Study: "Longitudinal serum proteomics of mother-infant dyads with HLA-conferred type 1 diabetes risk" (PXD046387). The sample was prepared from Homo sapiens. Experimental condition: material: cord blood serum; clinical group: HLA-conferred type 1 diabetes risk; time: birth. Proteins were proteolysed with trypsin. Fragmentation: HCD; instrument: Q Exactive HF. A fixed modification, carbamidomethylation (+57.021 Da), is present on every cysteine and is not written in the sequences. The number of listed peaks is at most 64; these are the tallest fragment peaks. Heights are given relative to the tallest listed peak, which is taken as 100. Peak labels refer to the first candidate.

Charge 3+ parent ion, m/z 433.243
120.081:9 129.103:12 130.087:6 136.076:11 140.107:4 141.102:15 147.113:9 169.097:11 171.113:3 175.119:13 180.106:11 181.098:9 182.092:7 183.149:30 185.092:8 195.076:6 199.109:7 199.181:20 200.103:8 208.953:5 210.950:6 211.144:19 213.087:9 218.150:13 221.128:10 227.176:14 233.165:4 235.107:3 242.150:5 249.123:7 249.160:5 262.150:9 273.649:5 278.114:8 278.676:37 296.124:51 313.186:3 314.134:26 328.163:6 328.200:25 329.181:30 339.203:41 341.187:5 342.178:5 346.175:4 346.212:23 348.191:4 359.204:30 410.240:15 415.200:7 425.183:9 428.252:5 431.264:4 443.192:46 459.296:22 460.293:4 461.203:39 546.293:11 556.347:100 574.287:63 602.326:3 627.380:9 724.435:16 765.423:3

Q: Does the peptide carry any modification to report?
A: No modification to report.

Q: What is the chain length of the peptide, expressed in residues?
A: 12 amino acid residues.

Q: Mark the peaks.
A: 120.081: imm(F), 129.103: y_1-18, 130.087: y_1-17, 141.102: PA-28 internal, 147.113: y_1, 169.097: PA internal, 171.113: PT-28 internal, 181.098: PT-18 internal, 183.149: IP-28 internal, 185.092: a_2, 195.076: b_2-18, 199.109: PT internal, 200.103: QA internal, 211.144: IP internal, 213.087: b_2, 218.150: y_2, 221.128: TF-28 internal, 242.150: IQ internal, 249.123: TF internal, 278.676: y_5(2+), 296.124: b_3-18, 313.186: IQA internal, 314.134: b_3, 328.163: PTF-18 internal, 328.200: y_3-18, 329.181: y_3-17, 339.203: PIQ internal, 346.175: PTF internal, 346.212: y_3, 410.240: APIQ internal, 443.192: b_4-18, 459.296: y_4, 461.203: b_4, 546.293: a_5, 556.347: y_5, 574.287: b_5, 627.380: y_6, 724.435: y_7

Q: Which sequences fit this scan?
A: DPTFIPAPIQAK (confidence 99%)

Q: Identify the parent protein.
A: Angiotensinogen (AGT, P01019), residues 55 to 66.

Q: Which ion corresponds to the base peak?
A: For m/z 556.347, the assignment is y_5: the last 5 residues (PIQAK), charge 1+.

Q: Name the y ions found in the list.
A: y1, y2, y3, y4, y5, y6 and y7.

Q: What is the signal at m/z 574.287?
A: m/z 574.287 = b_5; the first 5 residues (DPTFI), charge 1+.